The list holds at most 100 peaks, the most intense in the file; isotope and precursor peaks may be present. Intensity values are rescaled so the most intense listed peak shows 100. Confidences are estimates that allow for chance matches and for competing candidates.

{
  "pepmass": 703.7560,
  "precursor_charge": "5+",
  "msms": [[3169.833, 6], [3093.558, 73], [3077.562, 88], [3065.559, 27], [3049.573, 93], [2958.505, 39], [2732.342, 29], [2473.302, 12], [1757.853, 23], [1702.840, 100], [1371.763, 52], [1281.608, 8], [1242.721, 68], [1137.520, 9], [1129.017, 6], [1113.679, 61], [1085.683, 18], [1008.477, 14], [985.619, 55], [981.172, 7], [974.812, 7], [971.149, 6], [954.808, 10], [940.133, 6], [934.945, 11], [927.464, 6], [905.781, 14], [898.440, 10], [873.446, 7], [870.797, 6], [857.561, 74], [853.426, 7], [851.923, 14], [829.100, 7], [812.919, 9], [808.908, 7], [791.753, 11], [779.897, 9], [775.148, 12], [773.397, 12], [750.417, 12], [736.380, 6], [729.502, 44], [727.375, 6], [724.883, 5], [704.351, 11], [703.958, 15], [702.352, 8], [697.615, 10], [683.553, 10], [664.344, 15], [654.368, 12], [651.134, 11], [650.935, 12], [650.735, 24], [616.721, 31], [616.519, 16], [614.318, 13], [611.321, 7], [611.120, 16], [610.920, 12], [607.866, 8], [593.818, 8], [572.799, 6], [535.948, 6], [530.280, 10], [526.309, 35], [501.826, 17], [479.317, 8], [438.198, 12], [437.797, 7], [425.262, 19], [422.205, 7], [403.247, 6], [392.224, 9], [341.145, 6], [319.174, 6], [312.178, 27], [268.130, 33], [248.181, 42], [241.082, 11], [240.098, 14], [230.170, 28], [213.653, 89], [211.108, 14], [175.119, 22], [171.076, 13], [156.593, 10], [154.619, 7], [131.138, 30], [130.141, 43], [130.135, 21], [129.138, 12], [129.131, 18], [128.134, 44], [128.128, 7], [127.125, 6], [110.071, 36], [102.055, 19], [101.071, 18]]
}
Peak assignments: 175.119 y1, 312.178 y2, 156.593 y2 2+, 425.262 y3, 526.309 y4, 654.368 y5, 898.440 y7, 1757.853 y12, 1008.477 y14 2+, 729.502 b3, 857.561 b4, 985.619 b5, 1113.679 b6, 1242.721 b7, 1371.763 b8, 750.417 b9 2+, 791.753 b14 3+, 2732.342 b17, 319.174 y5-NH3 2+, 934.945 y13-H2O 2+, 1085.683 a6, 101.071 Imm-Q, 102.055 Imm-E, 110.071 Imm-H, 230.170 cleaved tag, 127.125 reporter ion, 128.128 reporter ion, 128.134 reporter ion, 129.131 reporter ion, 129.138 reporter ion, 130.135 reporter ion, 130.141 reporter ion, 131.138 reporter ion
Best match: [TMT6plex]-K[TMT6plex]AAQQQEEQEEK[TMT6plex]EEEDDEQTLHR (firm)
Elemental formula: C137[13C]12H239N38[15N]3O56; Calculated monoisotopic mass: 3513.7428 Da; Error: +0.2 ppm; Intensity explained: 43%; Backbone bonds with an ion: 16 of 22; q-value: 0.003; Protein's organism: Homo sapiens; Observed mass: 3513.744 Da; Stretches of unproven order: K1-A3, K12-E14, E15-D16

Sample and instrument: In terms of species, the sample is from Homo sapiens. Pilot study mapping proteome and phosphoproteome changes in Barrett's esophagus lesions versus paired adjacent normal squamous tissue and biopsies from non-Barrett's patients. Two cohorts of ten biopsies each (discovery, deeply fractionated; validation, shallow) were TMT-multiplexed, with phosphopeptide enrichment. Proteins were proteolysed with trypsin. Data acquired on Q Exactive HF-X. Note that fragments of known charge are reported as if singly charged.